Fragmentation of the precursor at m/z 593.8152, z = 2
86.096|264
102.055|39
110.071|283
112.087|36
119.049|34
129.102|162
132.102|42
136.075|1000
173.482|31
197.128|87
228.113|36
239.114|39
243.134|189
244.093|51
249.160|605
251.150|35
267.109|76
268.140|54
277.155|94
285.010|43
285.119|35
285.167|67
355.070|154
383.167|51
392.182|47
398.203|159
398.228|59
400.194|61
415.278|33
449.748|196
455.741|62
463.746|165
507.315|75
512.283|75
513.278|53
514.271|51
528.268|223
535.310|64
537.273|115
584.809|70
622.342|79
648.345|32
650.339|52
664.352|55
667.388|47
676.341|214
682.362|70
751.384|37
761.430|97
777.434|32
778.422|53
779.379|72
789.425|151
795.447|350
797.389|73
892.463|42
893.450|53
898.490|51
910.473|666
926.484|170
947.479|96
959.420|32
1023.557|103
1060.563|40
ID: YIDQRIHEL
ID confidence: confident
PTMs: none
Elemental formula: C53H83N15O16
Calculated mass: 1185.6142 Da
Share of listed intensity explained: 77%
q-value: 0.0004
Labelled peaks: 132.102 (y1), 398.203 (y3), 667.388 (y5), 795.447 (y6), 398.228 (y6²⁺), 910.473 (y7), 455.741 (y7²⁺), 1023.557 (y8), 512.283 (y8²⁺), 277.155 (b2), 392.182 (b3), 676.341 (b5), 789.425 (b6), 926.484 (b7), 463.746 (b7²⁺), 528.268 (b8²⁺), 243.134 (y2-H2O), 777.434 (y6-H2O), 778.422 (y6-NH3), 892.463 (y7-H2O), 893.450 (y7-NH3), 249.160 (a2), 648.345 (a5), 761.430 (a6), 898.490 (a7), 584.809 (precursor-H2O²⁺), 239.114 (int(HE-CO)), 244.093 (int(DQ)), 251.150 (int(IH)), 267.109 (int(HE)), 285.167 (int(QR)), 400.194 (int(DQR)), 513.278 (int(IDQR)), 535.310 (int(QRIH)), 86.096 (imm. L/I), 102.055 (imm. E), 110.071 (imm. H), 112.087 (imm. R-NH3), 136.075 (imm. Y)

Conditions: Sampled organism(s): Homo sapiens. Sample conditions: run type: fraction series; strain: SK-N-MC expressing HLA-A*02:01; material: cells; health: Ewing sarcoma; treatment: interferon gamma; dose: 100 IU/mL; time: 24 h; extract: HLA class I peptides (bb7.2 immunoprecipitation); fraction: 7. Was there a digestion step? No, the peptides were measured without protease treatment. Data were collected with HCD fragmentation on Orbitrap Fusion.